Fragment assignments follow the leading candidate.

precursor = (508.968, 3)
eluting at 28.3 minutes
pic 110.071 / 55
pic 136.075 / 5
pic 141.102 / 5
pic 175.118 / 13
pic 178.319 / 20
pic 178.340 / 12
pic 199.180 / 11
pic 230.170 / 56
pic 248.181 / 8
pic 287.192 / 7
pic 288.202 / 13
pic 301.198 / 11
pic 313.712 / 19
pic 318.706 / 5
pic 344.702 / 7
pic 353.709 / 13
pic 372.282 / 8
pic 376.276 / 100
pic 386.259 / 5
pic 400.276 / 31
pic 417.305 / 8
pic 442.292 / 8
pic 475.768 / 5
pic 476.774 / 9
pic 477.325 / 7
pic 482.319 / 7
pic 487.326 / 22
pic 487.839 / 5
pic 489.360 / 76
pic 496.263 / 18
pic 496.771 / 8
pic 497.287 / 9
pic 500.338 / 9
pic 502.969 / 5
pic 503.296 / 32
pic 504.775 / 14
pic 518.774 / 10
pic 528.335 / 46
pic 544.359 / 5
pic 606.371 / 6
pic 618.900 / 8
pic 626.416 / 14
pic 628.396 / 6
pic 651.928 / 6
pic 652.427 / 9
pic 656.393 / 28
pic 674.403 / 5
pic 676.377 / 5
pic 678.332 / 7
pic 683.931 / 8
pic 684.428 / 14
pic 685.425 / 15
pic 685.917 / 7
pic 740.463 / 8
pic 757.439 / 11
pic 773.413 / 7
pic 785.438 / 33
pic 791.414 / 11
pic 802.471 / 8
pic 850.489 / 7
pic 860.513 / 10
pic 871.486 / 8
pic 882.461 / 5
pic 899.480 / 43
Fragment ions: 110.071 (Imm-H), 230.170 (whole tag), 287.192 (b1), 313.712 (y3²⁺), 372.282 (a2), 376.276 (y1), 400.276 (b2), 489.360 (y2), 500.338 (a3), 502.969 (precursor-H2O³⁺), 503.296 (precursor-NH3³⁺), 518.774 (b7²⁺), 528.335 (b3), 626.416 (y3), 628.396 (a4), 656.393 (b4), 740.463 (y4), 757.439 (a5), 785.438 (b5), 871.486 (a6), 882.461 (b6-NH3), 899.480 (b6)
Peptide: (+229.16)-GLQQENHLK(+229.16)
Confidence: 99%
Close rivals: none found
PTMs: a TMT 6/10/11-plex tag on the N-terminus and a TMT 6/10/11-plex tag on K9 | Formula: C61[13C]8H115N17[15N]2O19 | Intensity explained: 61% | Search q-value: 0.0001 | Source protein: Ubiquitin-associated and SH3 domain-containing protein B (UBASH3B, Q8TF42) | Observed mass: 1523.882 Da | Residues whose order the peaks leave open: none

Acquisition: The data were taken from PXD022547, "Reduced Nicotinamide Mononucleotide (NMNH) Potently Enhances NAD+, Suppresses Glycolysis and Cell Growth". Organism(s): Homo sapiens. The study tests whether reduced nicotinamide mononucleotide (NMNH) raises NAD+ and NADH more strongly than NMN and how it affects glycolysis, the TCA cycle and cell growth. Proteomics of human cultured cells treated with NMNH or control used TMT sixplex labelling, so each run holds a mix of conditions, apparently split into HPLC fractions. Experimental condition: material: cultured cells. For digestion, trypsin was used. Spectra were acquired by HCD fragmentation; the instrument was Orbitrap Fusion Lumos.